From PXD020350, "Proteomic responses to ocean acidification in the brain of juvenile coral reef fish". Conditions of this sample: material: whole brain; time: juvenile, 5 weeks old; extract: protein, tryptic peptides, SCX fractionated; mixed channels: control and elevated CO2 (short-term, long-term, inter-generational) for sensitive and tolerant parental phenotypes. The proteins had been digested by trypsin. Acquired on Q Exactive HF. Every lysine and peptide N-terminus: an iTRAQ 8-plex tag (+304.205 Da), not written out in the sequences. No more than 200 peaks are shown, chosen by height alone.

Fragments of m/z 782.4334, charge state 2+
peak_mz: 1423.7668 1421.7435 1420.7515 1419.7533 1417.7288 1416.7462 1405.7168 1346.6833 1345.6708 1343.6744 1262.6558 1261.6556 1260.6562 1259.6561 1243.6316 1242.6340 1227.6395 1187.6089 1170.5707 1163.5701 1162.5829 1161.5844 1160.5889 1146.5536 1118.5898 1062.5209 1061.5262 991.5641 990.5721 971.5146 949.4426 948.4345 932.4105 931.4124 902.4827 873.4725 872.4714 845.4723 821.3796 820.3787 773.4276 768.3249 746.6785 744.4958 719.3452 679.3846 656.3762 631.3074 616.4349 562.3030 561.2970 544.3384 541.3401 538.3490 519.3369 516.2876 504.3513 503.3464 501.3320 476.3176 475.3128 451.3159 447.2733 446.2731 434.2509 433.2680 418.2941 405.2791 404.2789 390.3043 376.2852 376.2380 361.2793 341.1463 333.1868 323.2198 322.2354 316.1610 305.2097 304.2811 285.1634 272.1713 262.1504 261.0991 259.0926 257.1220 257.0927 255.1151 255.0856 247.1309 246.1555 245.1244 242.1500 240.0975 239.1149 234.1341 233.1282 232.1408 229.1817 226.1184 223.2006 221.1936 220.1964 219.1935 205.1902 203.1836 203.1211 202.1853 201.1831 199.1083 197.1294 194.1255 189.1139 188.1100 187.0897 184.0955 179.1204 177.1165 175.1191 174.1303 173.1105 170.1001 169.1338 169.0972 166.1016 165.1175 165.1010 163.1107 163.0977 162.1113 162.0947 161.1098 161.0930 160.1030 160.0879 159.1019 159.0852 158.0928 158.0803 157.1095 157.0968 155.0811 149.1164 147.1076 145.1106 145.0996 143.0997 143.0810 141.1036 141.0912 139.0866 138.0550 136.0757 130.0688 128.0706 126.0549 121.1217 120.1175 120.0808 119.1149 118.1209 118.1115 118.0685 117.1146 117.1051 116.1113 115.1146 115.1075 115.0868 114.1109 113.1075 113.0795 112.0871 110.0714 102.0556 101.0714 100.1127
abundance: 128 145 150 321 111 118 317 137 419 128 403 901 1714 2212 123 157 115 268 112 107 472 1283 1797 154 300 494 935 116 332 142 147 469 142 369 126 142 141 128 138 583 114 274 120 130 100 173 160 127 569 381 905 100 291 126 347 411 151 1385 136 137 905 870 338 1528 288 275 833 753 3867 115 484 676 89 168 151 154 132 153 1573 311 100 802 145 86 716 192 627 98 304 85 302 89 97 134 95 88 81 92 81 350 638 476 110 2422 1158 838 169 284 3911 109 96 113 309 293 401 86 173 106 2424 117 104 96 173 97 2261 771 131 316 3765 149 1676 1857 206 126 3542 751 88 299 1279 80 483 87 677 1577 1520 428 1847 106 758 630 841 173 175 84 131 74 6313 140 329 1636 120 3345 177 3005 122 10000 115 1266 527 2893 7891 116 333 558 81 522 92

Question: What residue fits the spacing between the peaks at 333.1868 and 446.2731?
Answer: Taking the difference yields 113.0863, in agreement with leucine or isoleucine (L/I), residue mass 113.0841.

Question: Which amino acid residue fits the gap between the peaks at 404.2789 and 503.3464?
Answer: The spacing of 99.0675 matches valine (V), whose residue mass is 99.0684.

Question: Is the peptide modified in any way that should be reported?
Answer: Modifications to report: none.

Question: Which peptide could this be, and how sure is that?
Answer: VVIQGSDDIASR
Estimated confidence: secure
Competing matches: none

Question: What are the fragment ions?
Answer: [(101.0714, "imm(Q)"), (112.0871, "imm(R-NH3)"), (113.1075, "tag reporter"), (114.1109, "tag reporter"), (115.1075, "tag reporter"), (115.1146, "tag reporter"), (116.1113, "tag reporter"), (117.1051, "tag reporter"), (117.1146, "tag reporter"), (118.1115, "tag reporter"), (118.1209, "tag reporter"), (119.1149, "tag reporter"), (120.1175, "tag reporter"), (121.1217, "tag reporter"), (157.1095, "y_1-H2O"), (158.0928, "y_1-NH3"), (175.1191, "y_1"), (245.1244, "y_2-NH3"), (262.1504, "y_2"), (305.2097, "tag ion"), (316.1610, "y_3-NH3"), (333.1868, "y_3"), (376.2852, "a_1"), (404.2789, "b_1"), (405.2791, "b_1 isotope"), (446.2731, "y_4"), (447.2733, "y_4 isotope"), (503.3464, "b_2"), (504.3513, "b_2 isotope"), (561.2970, "y_5"), (562.3030, "y_5 isotope"), (616.4349, "b_3"), (744.4958, "b_4"), (773.4276, "precursor-H2O 2+"), (820.3787, "y_8"), (821.3796, "y_8 isotope"), (931.4124, "y_9-NH3"), (932.4105, "y_9-NH3 isotope"), (948.4345, "y_9"), (949.4426, "y_9 isotope"), (1061.5262, "y_10"), (1062.5209, "y_10 isotope"), (1118.5898, "b_8"), (1160.5889, "y_11"), (1161.5844, "y_11 isotope"), (1162.5829, "y_11 2nd isotope")]

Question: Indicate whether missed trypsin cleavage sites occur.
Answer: No missed sites.

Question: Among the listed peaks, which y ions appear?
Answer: y1, y2, y3, y4, y5, y8, y9, y10 and y11.

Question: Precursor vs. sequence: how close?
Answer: From the calculated m/z, 782.4358, an error of -3.1 ppm follows.